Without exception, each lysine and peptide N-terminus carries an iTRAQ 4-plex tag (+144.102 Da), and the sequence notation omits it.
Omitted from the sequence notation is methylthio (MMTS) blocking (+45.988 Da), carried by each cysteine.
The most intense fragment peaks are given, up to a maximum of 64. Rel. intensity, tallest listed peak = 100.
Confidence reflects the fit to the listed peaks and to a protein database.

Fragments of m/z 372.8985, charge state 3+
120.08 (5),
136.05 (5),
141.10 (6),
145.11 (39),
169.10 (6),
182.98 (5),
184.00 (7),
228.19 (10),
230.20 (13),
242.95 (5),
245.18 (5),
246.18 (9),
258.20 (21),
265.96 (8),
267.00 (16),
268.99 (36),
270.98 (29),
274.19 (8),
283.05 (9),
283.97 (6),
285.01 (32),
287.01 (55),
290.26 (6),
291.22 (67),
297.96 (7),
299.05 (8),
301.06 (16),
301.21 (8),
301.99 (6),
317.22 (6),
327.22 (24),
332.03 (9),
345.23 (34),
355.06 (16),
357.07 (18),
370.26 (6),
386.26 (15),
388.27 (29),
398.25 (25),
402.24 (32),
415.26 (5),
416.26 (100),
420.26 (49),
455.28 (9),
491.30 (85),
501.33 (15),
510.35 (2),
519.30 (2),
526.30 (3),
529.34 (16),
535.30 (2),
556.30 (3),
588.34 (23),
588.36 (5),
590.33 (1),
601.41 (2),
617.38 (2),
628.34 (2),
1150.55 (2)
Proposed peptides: {"ISAIPAEK": 0.99}
Mods: only the fixed ones; Calculated monoisotopic mass: 1115.6794 Da; Error: -5.1 ppm; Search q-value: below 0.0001; Protein: Lipoprotein (DN052_14600, A0A2W1KCQ7); Residues: 44-51; Organism: Acidithiobacillus ferrooxidans
What each peak is:
- a1, 230.20
- b1, 258.20
- y1-NH3, 274.19
- y1, 291.22
- b2-H2O, 327.22
- b2, 345.23
- a3, 388.27
- b3-H2O, 398.25
- y2-H2O, 402.24
- b3, 416.26
- y2, 420.26
- y3, 491.30
- b4, 529.34
- y4, 588.34

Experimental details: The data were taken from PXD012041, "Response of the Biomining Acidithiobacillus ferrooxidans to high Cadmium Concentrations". The sample comes from Acidithiobacillus ferrooxidans ATCC 53993. Digestion was done with trypsin. Mass spectrometer: TripleTOF 5600.